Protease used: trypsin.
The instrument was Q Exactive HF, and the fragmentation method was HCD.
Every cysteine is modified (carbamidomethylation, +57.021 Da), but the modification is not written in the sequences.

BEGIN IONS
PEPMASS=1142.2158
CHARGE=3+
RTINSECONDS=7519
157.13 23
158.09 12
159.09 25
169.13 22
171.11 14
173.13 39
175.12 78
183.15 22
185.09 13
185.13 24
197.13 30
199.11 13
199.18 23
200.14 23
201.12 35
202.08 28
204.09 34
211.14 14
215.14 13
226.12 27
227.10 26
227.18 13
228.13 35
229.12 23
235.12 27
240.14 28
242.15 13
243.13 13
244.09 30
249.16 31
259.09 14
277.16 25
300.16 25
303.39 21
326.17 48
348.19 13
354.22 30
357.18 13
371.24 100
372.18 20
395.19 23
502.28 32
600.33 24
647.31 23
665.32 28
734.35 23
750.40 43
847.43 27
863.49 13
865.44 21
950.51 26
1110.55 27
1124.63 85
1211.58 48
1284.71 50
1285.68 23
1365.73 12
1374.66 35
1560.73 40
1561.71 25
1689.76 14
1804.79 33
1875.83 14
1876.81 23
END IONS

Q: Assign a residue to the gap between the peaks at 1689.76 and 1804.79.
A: Gap: 115.03 | Match: aspartate (D) | Residue mass: 115.03

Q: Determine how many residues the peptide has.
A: Peptide length = 31 residues.

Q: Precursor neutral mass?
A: That works out to 3423.626 Da: (m/z − 1.00728) × 3.

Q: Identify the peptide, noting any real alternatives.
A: STPHELSISISNVALADEGEYTCSIFTMPVR (99%)

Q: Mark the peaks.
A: 158.09 y1-NH3 | 175.12 y1 | 243.13 y4-NH3 2+ | 300.16 int(LAD) | 348.19 int(SIF) | 354.22 y3-NH3 | 371.24 y3 | 502.28 y4 | 647.31 b6-H2O | 665.32 b6 | 734.35 b7-H2O | 750.40 y6 | 847.43 b8-H2O | 863.49 y7 | 865.44 b8 | 950.51 y8 | 1110.55 y9 | 1211.58 y10 | 1374.66 y11 | 1560.73 y13 | 1689.76 y14 | 1804.79 y15 | 1875.83 y16

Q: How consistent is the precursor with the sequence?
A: The expected m/z is 1142.2182, making the error -2.1 ppm.

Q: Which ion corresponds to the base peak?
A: m/z: 371.24 | Ion: y3 | Description: the last 3 residues (PVR), charge 1+

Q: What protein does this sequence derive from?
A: Ig-like domain-containing protein (CADM3, A0ABI7XJQ6), residues 171 to 201.